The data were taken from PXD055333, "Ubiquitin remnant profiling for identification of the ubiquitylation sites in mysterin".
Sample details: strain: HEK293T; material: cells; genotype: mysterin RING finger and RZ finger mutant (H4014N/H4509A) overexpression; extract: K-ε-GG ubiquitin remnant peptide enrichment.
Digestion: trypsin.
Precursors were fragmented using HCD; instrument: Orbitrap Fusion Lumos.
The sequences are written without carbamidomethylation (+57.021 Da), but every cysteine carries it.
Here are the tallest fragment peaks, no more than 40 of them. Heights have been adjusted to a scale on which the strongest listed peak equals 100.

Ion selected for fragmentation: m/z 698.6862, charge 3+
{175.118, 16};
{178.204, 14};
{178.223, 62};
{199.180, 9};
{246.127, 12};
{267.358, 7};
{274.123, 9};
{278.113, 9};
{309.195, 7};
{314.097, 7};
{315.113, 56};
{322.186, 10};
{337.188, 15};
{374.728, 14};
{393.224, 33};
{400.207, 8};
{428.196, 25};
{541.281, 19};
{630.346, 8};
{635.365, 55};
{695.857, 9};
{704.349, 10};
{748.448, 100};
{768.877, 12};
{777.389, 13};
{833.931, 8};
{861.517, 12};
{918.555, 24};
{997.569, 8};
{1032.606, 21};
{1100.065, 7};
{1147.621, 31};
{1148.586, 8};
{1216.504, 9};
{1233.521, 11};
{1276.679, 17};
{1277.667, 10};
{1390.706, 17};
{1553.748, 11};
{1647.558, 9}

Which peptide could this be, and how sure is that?
1. GPCIIYNEDNGIIK[GG]AFR [firm, 99%]

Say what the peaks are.
175.118 is y1; 246.127 is int. CI-CO; 274.123 is int. CI; 278.113 is int. YN; 315.113 is b3; 322.186 is y2; 374.728 is y5(2+); 393.224 is y3; 428.196 is b4; 541.281 is b5; 635.365 is y4; 695.857 is y11(2+); 704.349 is b6; 748.448 is y5; 768.877 is y12-NH3(2+); 777.389 is y12(2+); 833.931 is y13(2+); 918.555 is y7; 1032.606 is y8; 1147.621 is y9; 1216.504 is b11-NH3; 1233.521 is b11; 1276.679 is y10; 1390.706 is y11

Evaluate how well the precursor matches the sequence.
The error is +0.2 ppm, given a calculated m/z of 698.6861.

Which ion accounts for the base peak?
The signal at m/z 748.448 is annotated y5: the last 5 residues (IKAFR), charge 1+.